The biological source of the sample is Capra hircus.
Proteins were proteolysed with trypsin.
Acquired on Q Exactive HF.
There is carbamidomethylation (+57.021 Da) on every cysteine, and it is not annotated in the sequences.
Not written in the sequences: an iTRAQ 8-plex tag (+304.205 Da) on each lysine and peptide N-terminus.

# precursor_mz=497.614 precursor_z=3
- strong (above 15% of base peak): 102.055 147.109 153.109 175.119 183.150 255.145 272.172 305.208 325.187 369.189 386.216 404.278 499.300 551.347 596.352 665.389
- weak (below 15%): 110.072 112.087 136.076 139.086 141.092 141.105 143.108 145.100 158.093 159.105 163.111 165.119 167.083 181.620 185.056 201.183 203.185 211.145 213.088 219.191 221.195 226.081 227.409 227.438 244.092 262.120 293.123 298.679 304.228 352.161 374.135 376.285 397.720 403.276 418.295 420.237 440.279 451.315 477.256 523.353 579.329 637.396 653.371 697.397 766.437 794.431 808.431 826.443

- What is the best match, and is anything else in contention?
  1. VFNETPINPR (99%)

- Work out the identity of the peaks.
  immonium E 102.06, immonium R-NH3 112.09, y(1)-NH3 158.09, y(1) 175.12, int. PI-CO 183.15, int. PI 211.15, int. NE-H2O 226.08, int. NE 244.09, y(2)-NH3 255.15, int. FN 262.12, y(2) 272.17, y(5)++ 298.68, int. PIN 325.19, y(3)-NH3 369.19, a(1) 376.29, y(3) 386.22, b(1) 404.28, y(4) 499.30, a(2) 523.35, b(2) 551.35, y(5)-NH3 579.33, y(5) 596.35, a(3) 637.40, b(3) 665.39, y(6) 697.40, a(4) 766.44, b(4) 794.43, y(7)-H2O 808.43, y(7) 826.44

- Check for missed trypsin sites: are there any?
  No site was missed.

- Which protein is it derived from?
  Coatomer subunit gamma (COPG1, A0A452E6C8), residues 33 to 42 (shared; other genes: 1).

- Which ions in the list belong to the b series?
  b1, b2, b3 and b4.

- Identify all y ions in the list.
  y1, y2, y3, y4, y5, y6 and y7.